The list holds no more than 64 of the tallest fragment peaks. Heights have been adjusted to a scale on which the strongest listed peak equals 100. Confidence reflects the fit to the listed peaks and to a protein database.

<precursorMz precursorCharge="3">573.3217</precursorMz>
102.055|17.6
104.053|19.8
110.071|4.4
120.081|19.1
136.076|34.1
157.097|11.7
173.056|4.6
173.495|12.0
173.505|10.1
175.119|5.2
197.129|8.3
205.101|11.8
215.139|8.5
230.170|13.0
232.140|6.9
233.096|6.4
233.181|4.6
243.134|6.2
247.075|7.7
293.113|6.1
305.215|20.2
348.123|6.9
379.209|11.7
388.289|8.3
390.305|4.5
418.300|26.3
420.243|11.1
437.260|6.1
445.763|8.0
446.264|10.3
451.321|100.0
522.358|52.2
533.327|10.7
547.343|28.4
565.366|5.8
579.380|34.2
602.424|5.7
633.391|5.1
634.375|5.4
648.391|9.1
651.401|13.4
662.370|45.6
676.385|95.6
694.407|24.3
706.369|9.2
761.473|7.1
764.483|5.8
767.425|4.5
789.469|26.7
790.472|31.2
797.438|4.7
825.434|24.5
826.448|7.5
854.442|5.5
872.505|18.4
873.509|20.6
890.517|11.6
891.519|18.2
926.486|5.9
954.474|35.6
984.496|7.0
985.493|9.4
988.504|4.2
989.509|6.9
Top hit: [TMTpro]-DLEYELEAK[TMTpro]
P(correct): 0.99
Molecular formula: C65[13C]14H126N12[15N]4O25 | Error: +0.1 ppm | Cleavages seen: 8 of 8 | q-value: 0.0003 | Protein's organism: Mus musculus | Observed mass: 1716.943 Da | Residues whose order the peaks leave open: none
Peak labels:
102.055	immonium E
136.076	immonium Y
305.215	intact tag
420.243	b1
451.321	y1
522.358	y2
533.327	b2
633.391	y3-H2O
634.375	a3
651.401	y3
662.370	b3
764.483	y4
797.438	a4
825.434	b4
926.486	a5
954.474	b5

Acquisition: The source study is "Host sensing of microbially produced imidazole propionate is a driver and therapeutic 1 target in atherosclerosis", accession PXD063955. The sample was sourced from Mus musculus. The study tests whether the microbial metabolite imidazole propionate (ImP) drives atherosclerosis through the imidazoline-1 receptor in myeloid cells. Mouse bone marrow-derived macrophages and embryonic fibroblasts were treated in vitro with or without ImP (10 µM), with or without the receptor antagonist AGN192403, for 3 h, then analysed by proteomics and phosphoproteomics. Enzyme used for proteolysis: trypsin. Instrument: Orbitrap Fusion (fragmentation by HCD).